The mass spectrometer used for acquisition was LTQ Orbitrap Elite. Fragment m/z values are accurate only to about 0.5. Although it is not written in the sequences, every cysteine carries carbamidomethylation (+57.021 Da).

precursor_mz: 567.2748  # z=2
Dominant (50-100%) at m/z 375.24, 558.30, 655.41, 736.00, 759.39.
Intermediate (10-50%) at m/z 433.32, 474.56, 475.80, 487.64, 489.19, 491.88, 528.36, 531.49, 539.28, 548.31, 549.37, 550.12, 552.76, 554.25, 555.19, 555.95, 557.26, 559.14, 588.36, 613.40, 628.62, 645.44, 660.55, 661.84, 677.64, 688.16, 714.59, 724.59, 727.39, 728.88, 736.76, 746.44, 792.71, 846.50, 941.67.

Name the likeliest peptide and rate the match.
[Ammonia-loss]-CPFTGNVSIR (high, 99%)

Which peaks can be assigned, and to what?
375.24 = y3; 588.36 = y5; 645.44 = y6; 746.44 = y7; 489.19 = b4; 759.39 = b7; 846.50 = b8; 558.30 = precursor-H2O^2+